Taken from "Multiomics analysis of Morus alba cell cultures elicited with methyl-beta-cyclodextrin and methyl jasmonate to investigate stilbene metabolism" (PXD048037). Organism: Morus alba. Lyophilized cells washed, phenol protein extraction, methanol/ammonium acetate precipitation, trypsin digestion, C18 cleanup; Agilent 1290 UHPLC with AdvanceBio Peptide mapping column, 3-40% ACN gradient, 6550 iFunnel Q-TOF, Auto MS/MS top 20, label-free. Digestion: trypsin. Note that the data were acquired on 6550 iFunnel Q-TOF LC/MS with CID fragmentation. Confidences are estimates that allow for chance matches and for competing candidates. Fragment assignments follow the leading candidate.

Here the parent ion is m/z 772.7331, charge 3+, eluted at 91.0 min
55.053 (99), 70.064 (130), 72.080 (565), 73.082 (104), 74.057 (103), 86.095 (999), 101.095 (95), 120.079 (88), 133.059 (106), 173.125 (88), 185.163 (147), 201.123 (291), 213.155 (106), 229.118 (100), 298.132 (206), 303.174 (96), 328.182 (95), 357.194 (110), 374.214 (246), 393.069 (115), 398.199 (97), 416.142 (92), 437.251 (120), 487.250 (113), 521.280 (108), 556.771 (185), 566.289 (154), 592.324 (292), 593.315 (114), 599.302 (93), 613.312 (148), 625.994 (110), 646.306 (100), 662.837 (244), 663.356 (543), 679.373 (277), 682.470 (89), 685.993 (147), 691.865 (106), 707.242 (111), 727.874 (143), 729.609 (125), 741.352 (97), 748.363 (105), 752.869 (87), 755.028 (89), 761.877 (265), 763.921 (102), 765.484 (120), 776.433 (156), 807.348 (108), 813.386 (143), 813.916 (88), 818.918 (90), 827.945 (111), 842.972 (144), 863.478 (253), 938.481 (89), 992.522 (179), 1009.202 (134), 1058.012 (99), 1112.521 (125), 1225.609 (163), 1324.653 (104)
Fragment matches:
mz,ion
303.174,y2 +QR
374.214,y3 +A
521.280,y4 +F
592.324,y5 +A
663.356,y6 +A
776.433,y7 +I
863.478,y8 +S
992.522,y9 +E
437.251,b4
566.289,b5 +E
679.373,b6 +I
1112.521,b11
556.771,b11 2+
1225.609,b12 +I
613.312,b12 2+
1324.653,b13 +V
662.837,b13 2+
357.194,y3-NH3
761.877,b15-H2O 2+
201.123,int(IS)
229.118,int(DI)
72.080,imm. V
86.095,imm. L/I
120.079,imm. F
73.082,imm. V iso1
Assignment: SHVLEISSGSDIVESIAAFAQR, probability 0.99
Modified residues: none; Elemental formula: C100H162N28O35; Theoretical neutral mass: 2315.1757 Da; Precursor mass error: +0.7 ppm; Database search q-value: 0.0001; Measured neutral mass: 2315.177 Da; Stretches of unproven order: S1-L4, S7-D11, Q21-R22